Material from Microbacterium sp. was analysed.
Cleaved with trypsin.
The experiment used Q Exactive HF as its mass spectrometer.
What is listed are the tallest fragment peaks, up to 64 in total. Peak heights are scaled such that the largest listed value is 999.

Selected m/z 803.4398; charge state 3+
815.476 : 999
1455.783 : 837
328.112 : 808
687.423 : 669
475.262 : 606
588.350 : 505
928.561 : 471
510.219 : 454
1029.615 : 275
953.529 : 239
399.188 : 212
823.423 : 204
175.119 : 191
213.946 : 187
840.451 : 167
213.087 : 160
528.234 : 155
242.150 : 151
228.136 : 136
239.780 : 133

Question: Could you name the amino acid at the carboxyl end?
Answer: The residue is arginine (R).

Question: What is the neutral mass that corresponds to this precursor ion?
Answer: From (m/z − 1.00728) × 3 we get 2407.298 Da.

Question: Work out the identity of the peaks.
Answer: 815.48 y7; 1455.78 y13; 687.42 y6; 475.26 y4; 588.35 y5; 928.56 y8; 1029.62 y9; 953.53 b8; 823.42 b7-NH3; 175.12 y1; 840.45 b7; 213.09 internal PD; 528.23 internal PDDVT; 242.15 b2; 228.14 internal NL

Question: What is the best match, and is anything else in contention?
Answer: QLIEENLIPDDVTIQVLTQAR - confident

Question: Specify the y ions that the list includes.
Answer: y1, y4, y5, y6, y7, y8, y9 and y13.

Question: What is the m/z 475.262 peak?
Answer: m/z 475.262 is labelled y4, which refers to the last 4 residues (TQAR), charge 1+.

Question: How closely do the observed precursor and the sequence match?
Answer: We calculate m/z 803.4392, so the error is +0.7 ppm.

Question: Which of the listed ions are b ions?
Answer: b2, b7 and b8.